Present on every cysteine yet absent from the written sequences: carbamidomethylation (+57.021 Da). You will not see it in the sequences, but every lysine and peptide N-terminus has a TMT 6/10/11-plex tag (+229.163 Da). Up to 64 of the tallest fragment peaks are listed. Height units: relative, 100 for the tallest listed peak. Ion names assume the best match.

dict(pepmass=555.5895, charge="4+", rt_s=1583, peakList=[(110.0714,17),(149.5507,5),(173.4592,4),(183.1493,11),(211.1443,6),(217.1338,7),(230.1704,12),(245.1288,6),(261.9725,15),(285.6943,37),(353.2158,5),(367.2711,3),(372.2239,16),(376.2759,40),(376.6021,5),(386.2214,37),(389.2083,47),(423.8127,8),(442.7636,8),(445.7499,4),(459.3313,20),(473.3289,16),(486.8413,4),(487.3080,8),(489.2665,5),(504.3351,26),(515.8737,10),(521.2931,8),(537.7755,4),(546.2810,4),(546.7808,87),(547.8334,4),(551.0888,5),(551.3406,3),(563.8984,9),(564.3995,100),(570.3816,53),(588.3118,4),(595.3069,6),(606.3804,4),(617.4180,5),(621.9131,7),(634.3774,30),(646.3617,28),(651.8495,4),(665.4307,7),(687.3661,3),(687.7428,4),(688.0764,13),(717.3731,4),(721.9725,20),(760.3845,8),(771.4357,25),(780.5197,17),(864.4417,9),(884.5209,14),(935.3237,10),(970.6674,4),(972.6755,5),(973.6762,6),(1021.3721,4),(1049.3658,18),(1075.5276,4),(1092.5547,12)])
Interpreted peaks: 183.15 -> int(PL-CO), 211.14 -> int(PL), 230.17 -> intact tag, 367.27 -> y2²⁺, 376.28 -> y1, 376.60 -> y6³⁺, 389.21 -> b4²⁺, 423.81 -> y3²⁺, 445.75 -> b5²⁺, 459.33 -> y4²⁺, 489.27 -> b6²⁺, 515.87 -> y5²⁺, 537.78 -> b7-H2O²⁺, 546.78 -> b7²⁺, 551.09 -> precursor-H2O⁴⁺, 551.34 -> precursor-H2O⁴⁺ M+1, 564.40 -> y6²⁺, 595.31 -> b8²⁺, 621.91 -> y7²⁺, 651.85 -> b9²⁺, 665.43 -> y8²⁺, 687.37 -> b10²⁺, 721.97 -> y9²⁺, 760.38 -> b4-NH3, 1075.53 -> b7-NH3, 1092.55 -> b7
Best hit: REFDLSDPLALKK (0.99)
Modified residues: only the fixed ones
Monoisotopic mass: 2218.3294 Da
Precursor error: -0.2 ppm
Cleavages seen: 9 of 12
Protein: RIB43A-like with coiled-coils protein 2 (RIBC2, Q9H4K1)
Position in protein: 113-125
Species: Homo sapiens
Observed mass: 2218.329 Da
Likely interfering peptide: YQIHIPLPPK/3 at m/z 555.35, with 473.33 -> y2, 521.29 -> b2, 570.38 -> y3, 634.38 -> b3, 771.44 -> b4, 780.52 -> y5, 884.52 -> b5

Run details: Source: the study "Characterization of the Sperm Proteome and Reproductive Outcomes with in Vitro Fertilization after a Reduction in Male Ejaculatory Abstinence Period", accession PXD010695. organism=Homo sapiens. Experimental condition: material: sperm from semen; clinical group: normal. The protein sample was treated with trypsin for digestion. Spectra from Orbitrap Fusion, fragmentation method HCD.